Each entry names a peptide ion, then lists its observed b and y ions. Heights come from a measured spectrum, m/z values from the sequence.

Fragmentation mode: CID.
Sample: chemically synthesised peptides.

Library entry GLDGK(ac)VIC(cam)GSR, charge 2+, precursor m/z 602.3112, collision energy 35
175.119 4 y1
262.151 7 y2
286.140 9 b3
296.647 1 y5^2
319.172 52 y3
343.161 21 b4
346.181 2 y6^2
431.234 11 y7^2
443.229 7 b8^2
459.745 8 y8^2
471.739 6 b9^2
479.203 100 y4
513.267 32 b5
515.255 9 b10^2
517.258 13 y9^2
592.287 86 y5
612.335 16 b6
691.356 72 y6
725.419 36 b7
861.461 7 y7
885.450 15 b8
918.483 10 y8
942.471 3 b9
1029.503 4 b10
1033.510 8 y9

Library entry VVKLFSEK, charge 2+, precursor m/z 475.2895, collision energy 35
147.113 3 y1
199.144 18 b2
276.155 1 y2
327.239 3 b3
363.187 9 y3
376.221 77 y6^2
425.755 33 y7^2
440.323 12 b4
510.256 24 y4
587.392 5 b5
623.340 53 y5
674.424 2 b6
751.435 100 y6
803.466 6 b7
850.503 6 y7

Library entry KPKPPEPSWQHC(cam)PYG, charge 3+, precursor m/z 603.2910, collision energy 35
226.155 5 b2
239.103 9 y2
336.155 27 y3
339.203 8 b6^2
354.250 3 b3
387.729 4 b7^2
431.245 9 b8^2
474.195 7 y7^2
496.186 13 y4
517.711 11 y8^2
524.285 31 b9^2
548.355 3 b5
566.237 63 y9^2
588.314 9 b10^2
633.245 8 y5
656.844 25 b11^2
677.398 27 b6
679.285 3 y11^2
727.812 47 y12^2
736.859 55 b12^2
761.304 7 y6
785.385 28 b13^2
791.859 11 y13^2
840.385 100 y14^2
861.483 1 b8
866.917 9 b14^2
947.383 8 y7
1034.415 4 y8
1131.468 8 y9

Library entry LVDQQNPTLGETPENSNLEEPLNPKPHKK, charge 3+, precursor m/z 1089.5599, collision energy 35
424.759 1 y7^2
456.245 2 b4
509.319 5 y4
529.827 6 y9^2
584.304 4 b5
594.348 2 y10^2
658.870 1 y11^2
698.347 6 b6
715.412 2 y12^2
734.467 7 y6
772.433 2 y13^2
815.949 1 y14^2
848.510 3 y7
872.971 6 y15^2
896.447 2 b8
937.492 2 y16^2
961.594 1 y8
986.018 22 y17^2
1009.531 7 b9
1036.542 21 y18^2
1058.647 9 y9
1066.553 3 b10
1101.063 1 y19^2
1129.574 55 y20^2
1186.116 12 y21^2
1187.690 5 y10
1195.595 3 b11
1236.640 8 y22^2
1285.167 100 y23^2
1296.643 3 b12
1316.732 1 y11
1342.188 39 y24^2
1406.217 7 y25^2
1496.736 1 b27^2
1527.760 9 y27^2

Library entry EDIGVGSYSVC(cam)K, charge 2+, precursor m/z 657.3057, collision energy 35
245.077 3 b2
307.143 7 y2
358.161 3 b3
400.684 3 y7^2
406.212 3 y3
415.182 2 b4
450.218 1 y8^2
478.729 3 y9^2
493.244 10 y4
514.251 23 b5
535.271 13 y10^2
571.272 5 b6
743.339 10 y6
800.361 100 y7
821.368 3 b8
899.429 8 y8
908.400 1 b9
956.451 25 y9
1007.468 2 b10
1069.535 4 y10
1167.499 3 b11

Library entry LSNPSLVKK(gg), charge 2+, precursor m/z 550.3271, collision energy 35
201.123 6 b2
261.156 15 y1
315.166 18 b3
344.721 2 y5^2
389.251 37 y2
393.248 21 y6^2
412.219 4 b4
450.269 63 y7^2
488.319 28 y3
493.785 30 y8^2
499.251 5 b5
601.403 8 y4
612.335 9 b6
688.435 13 y5
711.404 11 b7
785.488 100 y6
839.499 8 b8
899.531 17 y7
986.563 5 y8

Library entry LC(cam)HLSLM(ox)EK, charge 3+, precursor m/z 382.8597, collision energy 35
147.113 2 y1
206.094 2 b3^2
262.636 4 b4^2
268.641 3 y4^2
274.122 1 b2
276.155 3 y2
306.152 13 b5^2
312.157 4 y5^2
362.694 6 b6^2
368.699 18 y6^2
411.181 29 b3
423.191 13 y3
436.212 2 b7^2
437.229 12 y7^2
500.733 6 b8^2
517.244 100 y8^2
524.265 4 b4
536.275 23 y4
611.297 4 b5
623.307 21 y5
736.391 5 y6

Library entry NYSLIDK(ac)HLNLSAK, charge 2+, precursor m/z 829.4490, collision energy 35
278.114 12 b2
305.182 12 y3
365.146 7 b3
418.266 8 y4
476.782 4 y8^2
478.230 6 b4
532.309 24 y5
534.296 5 y9^2
563.798 3 b9^2
591.314 15 b5
620.820 3 b10^2
645.393 26 y6
647.380 20 y11^2
677.362 4 b11^2
690.896 71 y12^2
706.341 7 b6
720.878 2 b12^2
756.396 2 b13^2
772.428 17 y13^2
782.452 47 y7
876.446 8 b7
952.557 53 y8
1013.505 17 b8
1067.584 100 y9
1126.589 25 b9
1180.668 61 y10
1240.632 14 b10
1293.753 19 y11
1353.716 24 b11
1380.785 22 y12
1440.748 7 b12
1511.785 6 b13

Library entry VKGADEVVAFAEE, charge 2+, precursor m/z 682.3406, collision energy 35
277.103 13 y2
285.192 1 b3
348.140 31 y3
356.229 1 b4
399.721 1 b8^2
471.256 5 b5
495.209 33 y4
508.774 4 b10^2
544.293 7 b11^2
566.246 45 y5
600.299 17 b6
608.814 30 b12^2
632.806 2 y12^2
665.314 27 y6
699.367 35 b7
764.383 6 y7
798.436 91 b8
869.473 60 b9
893.425 3 y8
1008.452 2 y9
1016.541 100 b10
1087.578 54 b11
1136.511 5 y11
1216.621 15 b12

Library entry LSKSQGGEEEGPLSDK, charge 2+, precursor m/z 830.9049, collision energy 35
262.140 4 y2
329.218 6 b3
349.172 17 y3
416.250 9 b4
462.256 3 y4
544.309 11 b5
551.754 1 b11^2
559.309 17 y5
600.281 1 b12^2
601.330 6 b6
616.330 63 y6
623.283 1 y12^2
656.823 2 b13^2
658.352 5 b7
666.799 2 y13^2
700.339 1 b14^2
730.847 100 y14^2
745.373 25 y7
757.852 13 b15^2
774.363 41 y15^2
787.394 16 b8
874.415 27 y8
916.437 14 b9
1003.458 10 y9
1045.480 37 b10
1060.479 29 y10
1102.501 10 b11
1117.501 89 y11
1199.554 3 b12
1245.559 15 y12
1312.638 19 b13
1332.591 80 y13
1399.670 10 b14
1460.686 2 y14
1514.697 16 b15

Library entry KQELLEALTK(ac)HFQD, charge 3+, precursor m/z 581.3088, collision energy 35
262.103 4 y2
358.672 1 y5^2
371.211 4 b6^2
386.203 1 b3
406.729 11 b7^2
409.172 9 y3
463.271 18 b8^2
465.738 5 y7^2
499.287 10 b4
501.256 6 y8^2
513.795 19 b9^2
546.231 13 y4
565.777 8 y9^2
598.848 9 b10^2
612.372 4 b5
667.377 8 b11^2
678.862 15 y11^2
716.336 13 y5
741.414 42 b6
743.383 2 y12^2
804.941 100 b13^2
807.412 3 y13^2
812.451 14 b7
817.384 14 y6
925.535 7 b8
930.468 2 y7

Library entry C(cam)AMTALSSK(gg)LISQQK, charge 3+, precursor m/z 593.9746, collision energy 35
232.075 11 b2
275.171 4 y2
358.719 2 y6^2
363.116 14 b3
403.230 8 y3
464.163 3 b4
479.788 7 y7^2
490.262 47 y4
523.304 12 y8^2
532.747 4 b9^2
535.200 6 b5
566.820 29 y9^2
603.346 21 y5
623.362 13 y10^2
645.831 5 b11^2
648.284 27 b6
658.880 15 y11^2
689.347 5 b12^2
709.404 41 y12^2
716.430 18 y6
735.316 6 b7
753.376 4 b13^2
774.924 100 y13^2
810.443 5 y14^2
817.405 7 b14^2
822.348 1 b8
1045.600 1 y8
1064.486 1 b9
1132.632 1 y9
1177.570 2 b10